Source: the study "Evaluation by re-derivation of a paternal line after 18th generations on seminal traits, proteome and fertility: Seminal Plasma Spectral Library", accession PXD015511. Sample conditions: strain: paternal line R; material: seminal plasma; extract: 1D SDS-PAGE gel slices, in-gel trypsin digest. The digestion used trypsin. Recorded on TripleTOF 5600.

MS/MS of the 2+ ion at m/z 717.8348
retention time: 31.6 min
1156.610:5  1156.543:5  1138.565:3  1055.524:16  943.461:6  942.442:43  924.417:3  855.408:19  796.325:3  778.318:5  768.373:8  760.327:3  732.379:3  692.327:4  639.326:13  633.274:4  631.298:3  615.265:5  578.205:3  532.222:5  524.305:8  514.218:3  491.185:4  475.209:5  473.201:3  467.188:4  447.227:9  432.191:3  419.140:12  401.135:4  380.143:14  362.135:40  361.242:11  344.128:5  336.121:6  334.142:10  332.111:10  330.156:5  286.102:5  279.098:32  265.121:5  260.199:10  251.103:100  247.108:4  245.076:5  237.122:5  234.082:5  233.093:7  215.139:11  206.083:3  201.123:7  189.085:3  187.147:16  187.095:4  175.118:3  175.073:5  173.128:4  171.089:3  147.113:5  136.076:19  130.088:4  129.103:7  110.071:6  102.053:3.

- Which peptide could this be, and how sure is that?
  DYTLSSEDYTLK
ID confidence: high

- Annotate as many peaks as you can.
  102.053: imm(E)
129.103: y1-H2O+
130.088: y1-NH3+
136.076: imm(Y)
147.113: y1+
173.128: internal LS-CO
201.123: internal LS
215.139: internal TL
245.076: internal ED
251.103: a2+
260.199: y2+
279.098: b2+
361.242: y3+
362.135: b3-H2O+
380.143: b3+
419.140: internal SSED
524.305: y4+
639.326: y5+
768.373: y6+
778.318: b7-H2O+
796.325: b7+
855.408: y7+
924.417: y8-H2O+
942.442: y8+
1055.524: y9+
1138.565: y10-H2O+

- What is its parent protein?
  Cathepsin D (A5HC45), residues 243 to 254.